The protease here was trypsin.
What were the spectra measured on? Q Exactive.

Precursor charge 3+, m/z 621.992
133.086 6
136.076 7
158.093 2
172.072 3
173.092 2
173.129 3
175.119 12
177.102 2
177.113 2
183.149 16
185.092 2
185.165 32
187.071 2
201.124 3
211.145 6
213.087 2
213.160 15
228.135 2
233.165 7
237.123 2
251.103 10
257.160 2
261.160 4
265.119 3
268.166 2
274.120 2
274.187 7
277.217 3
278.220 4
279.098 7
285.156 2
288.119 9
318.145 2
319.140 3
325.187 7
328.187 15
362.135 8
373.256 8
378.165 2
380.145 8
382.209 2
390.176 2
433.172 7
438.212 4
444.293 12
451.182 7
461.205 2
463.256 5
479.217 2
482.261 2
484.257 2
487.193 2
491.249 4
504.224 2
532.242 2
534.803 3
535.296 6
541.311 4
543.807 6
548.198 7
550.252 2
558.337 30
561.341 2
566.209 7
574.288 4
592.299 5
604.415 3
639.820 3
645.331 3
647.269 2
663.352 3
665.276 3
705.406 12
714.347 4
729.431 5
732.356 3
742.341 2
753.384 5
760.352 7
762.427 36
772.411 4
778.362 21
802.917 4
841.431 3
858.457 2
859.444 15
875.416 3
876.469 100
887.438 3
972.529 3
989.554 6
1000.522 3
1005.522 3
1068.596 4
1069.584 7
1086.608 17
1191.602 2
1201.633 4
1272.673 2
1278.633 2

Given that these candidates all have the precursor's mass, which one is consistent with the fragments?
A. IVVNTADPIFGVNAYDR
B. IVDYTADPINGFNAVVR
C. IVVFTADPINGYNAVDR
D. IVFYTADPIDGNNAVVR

Candidate B.

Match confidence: confident
Assigned peaks: 136.076 is immonium Y, 158.093 is y_1-NH3, 172.072 is int(NG), 173.092 is int(TA), 175.119 is y_1, 183.149 is int(PI-CO), 185.092 is int(DP-CO), 185.165 is a_2, 187.071 is int(AD), 211.145 is int(PI), 213.087 is int(DP), 213.160 is b_2, 228.135 is int(IN), 237.123 is int(YT-CO), 251.103 is int(DY-CO), 257.160 is y_2-NH3, 265.119 is int(YT), 274.187 is y_2, 279.098 is int(DY), 285.156 is int(ING), 288.119 is int(TAD), 319.140 is int(NGF), 325.187 is int(PIN), 328.187 is b_3, 362.135 is int(DYT-H2O), 373.256 is y_3, 378.165 is int(VDY), 380.145 is int(DYT), 382.209 is int(PING), 390.176 is int(GFNA), 444.293 is y_4, 451.182 is int(DYTA), 463.256 is a_4, 479.217 is int(VDYT), 491.249 is b_4, 535.296 is y_10-NH3(2+), 541.311 is y_5-NH3, 543.807 is y_10(2+), 558.337 is y_5, 574.288 is b_5-H2O, 592.299 is b_5, 645.331 is b_6-H2O, 705.406 is y_6, 760.352 is b_7-H2O, 762.427 is y_7, 778.362 is b_7, 859.444 is y_8-NH3, 875.416 is b_8, 876.469 is y_8, 972.529 is y_9-NH3, 989.554 is y_9, 1069.584 is y_10-NH3, 1086.608 is y_10, 1201.633 is y_11, 1272.673 is y_12